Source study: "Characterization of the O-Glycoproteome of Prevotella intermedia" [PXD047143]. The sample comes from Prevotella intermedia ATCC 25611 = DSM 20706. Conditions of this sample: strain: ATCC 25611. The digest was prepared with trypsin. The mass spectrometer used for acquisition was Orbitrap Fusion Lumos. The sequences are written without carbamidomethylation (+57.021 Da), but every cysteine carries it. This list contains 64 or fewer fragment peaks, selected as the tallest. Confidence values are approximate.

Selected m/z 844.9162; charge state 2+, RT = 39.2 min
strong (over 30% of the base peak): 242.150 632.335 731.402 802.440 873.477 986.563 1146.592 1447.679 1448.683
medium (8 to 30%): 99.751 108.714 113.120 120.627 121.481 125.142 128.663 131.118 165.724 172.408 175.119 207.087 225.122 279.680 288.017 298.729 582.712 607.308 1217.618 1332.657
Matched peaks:
- y1, 175.12
- b2-17, 225.12
- b2, 242.15
- y5, 632.34
- y6, 731.40
- y7, 802.44
- y8, 873.48
- y9, 986.56
- y10, 1146.59
- y11, 1217.62
- y12, 1332.66
- y13, 1447.68
- y13 isotope, 1448.68
ID: IQDDACIAAVQLSER
Estimated confidence: 0.99
Lower-ranked matches: none
Chemical formula: C69H117N21O26S | Precursor error: -1.2 ppm | Matched intensity: 73% | Cleavages seen: 10 of 14 | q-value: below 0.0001 | From protein: Chaperone protein ClpB (clpB, A0A2G9IGD8) | Location: 363-377